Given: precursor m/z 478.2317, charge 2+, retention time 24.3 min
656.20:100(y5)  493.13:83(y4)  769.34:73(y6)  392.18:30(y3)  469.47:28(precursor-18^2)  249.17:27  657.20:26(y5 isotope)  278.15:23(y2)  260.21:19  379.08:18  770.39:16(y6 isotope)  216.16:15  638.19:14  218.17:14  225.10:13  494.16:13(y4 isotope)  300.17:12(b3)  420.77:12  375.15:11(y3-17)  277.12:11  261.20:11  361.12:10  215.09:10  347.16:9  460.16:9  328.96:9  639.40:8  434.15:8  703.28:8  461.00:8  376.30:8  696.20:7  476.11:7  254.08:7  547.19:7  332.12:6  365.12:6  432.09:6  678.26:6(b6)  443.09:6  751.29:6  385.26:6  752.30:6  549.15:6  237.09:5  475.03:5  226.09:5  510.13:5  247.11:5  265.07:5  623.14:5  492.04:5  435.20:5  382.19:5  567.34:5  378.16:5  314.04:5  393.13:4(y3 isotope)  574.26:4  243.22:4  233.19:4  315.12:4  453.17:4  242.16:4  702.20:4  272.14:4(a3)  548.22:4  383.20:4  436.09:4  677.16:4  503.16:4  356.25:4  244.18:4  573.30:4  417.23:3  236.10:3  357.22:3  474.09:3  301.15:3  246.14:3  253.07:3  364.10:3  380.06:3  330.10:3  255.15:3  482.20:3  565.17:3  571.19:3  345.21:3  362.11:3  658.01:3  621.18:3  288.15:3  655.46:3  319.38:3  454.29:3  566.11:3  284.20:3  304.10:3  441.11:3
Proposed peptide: GELYTNMK
Match probability: 98%
PTMs: none | Chemical formula: C41H66N10O14S | Calculated monoisotopic mass: 954.4481 Da | Error: +0.8 ppm | Share of listed intensity explained: 45% | Backbone bonds with an ion: 5 of 7 | Organism: Bacillus subtilis | Order not shown by the fragments: G1-E2, M7-K8

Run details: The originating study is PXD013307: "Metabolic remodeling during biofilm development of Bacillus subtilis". Sampled organism(s): Bacillus subtilis subsp. subtilis NCIB 3610 = ATCC 6051 = DSM 10. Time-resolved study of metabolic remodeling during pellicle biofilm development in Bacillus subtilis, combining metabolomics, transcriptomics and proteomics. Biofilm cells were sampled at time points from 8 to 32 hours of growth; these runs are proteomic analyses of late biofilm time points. The sample: strain: NCIB 3610; material: pellicle biofilm cells; time: 32 h. Enzyme used for proteolysis: trypsin. MS2 fragmentation method: HCD. Fragment masses are of low resolution, good to about 0.5 m/z.